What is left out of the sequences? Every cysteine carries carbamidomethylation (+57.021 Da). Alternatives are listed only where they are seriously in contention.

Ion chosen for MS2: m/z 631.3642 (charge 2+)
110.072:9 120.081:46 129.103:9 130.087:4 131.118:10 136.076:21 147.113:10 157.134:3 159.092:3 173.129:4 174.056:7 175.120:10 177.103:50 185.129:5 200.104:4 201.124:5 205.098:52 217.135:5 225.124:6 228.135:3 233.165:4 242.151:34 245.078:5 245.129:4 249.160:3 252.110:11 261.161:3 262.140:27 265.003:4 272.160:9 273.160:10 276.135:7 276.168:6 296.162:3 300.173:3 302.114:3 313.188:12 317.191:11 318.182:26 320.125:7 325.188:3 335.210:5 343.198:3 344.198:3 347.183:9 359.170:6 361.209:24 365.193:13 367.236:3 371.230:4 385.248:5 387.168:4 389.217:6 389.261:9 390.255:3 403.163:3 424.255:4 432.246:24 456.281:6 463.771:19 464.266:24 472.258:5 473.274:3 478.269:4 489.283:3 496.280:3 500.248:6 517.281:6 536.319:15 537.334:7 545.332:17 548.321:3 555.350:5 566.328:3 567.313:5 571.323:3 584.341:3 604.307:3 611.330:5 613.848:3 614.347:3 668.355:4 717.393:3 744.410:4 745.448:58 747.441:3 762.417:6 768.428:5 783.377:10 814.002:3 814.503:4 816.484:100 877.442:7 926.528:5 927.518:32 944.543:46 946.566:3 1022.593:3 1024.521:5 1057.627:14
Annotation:
y1 +K: 147.113
y2 +D: 262.140
y3 +V: 361.209
y4 +A: 432.246
y5 +L: 545.332
y7 +LS: 745.448
y8 +A: 816.484
y9 +Q: 944.543
y10 +L: 1057.627
b2 +GF: 205.098
b3 +L: 318.182
b5 +QA: 517.281
b7 +LS: 717.393
y1-H2O: 129.103
y1-NH3: 130.087
y3-H2O: 343.198
y6-H2O: 614.347
y9-H2O: 926.528
y9-NH3: 927.518
y9-H2O 2+: 463.771
y9-NH3 2+: 464.266
b3-H2O: 300.173
b5-NH3: 500.248
a2: 177.103
a5: 489.283
internal AL-CO: 157.134
internal LS-CO: 173.129
internal AL: 185.129
internal QA: 200.104
internal LS: 201.124
internal FL-CO: 233.165
internal LQ: 242.151
internal FL: 261.161
internal ALS: 272.160
internal LQA: 313.188
internal SLAV: 371.230
internal ALSL: 385.248
internal FLQ: 389.217
Imm-F: 120.081
Suggested sequence: GFLQALSLAVDK [99%]
Chemical formula: C58H96N14O17
Calculated monoisotopic mass: 1260.7078 Da
Error: +4.8 ppm
Species: Homo sapiens
Stretches of unproven order: G1-F2, L6-S7

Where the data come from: The sample comes from Homo sapiens. Fragmentation type: HCD.